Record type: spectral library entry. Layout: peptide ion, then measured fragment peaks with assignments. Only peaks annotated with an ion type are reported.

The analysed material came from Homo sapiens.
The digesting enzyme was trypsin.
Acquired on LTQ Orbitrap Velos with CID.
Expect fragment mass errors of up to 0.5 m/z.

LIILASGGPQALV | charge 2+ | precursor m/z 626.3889
MZ 340.26 INT 17 [b3]
MZ 453.34 INT 13 [b4]
MZ 496.39 INT 16 [a5]
MZ 524.31 INT 88 [b5]
MZ 527.35 INT 8 [y5]
MZ 593.36 INT 8 [b6-H2O]
MZ 594.55 INT 4 [b6-H2O M+1]
MZ 611.35 INT 51 [b6]
MZ 617.21 INT 19 [precursor-H2O++]
MZ 641.45 INT 10 [y7]
MZ 668.49 INT 11 [b7]
MZ 710.42 INT 14 [y8-H2O]
MZ 725.43 INT 5 [b8]
MZ 728.36 INT 100 [y8]
MZ 799.38 INT 24 [y9]
MZ 912.50 INT 24 [y10]
MZ 950.61 INT 12 [b10]
MZ 1003.61 INT 4 [b11-H2O]
MZ 1021.63 INT 58 [b11]
MZ 1134.63 INT 8 [b12]
Certainty: near certain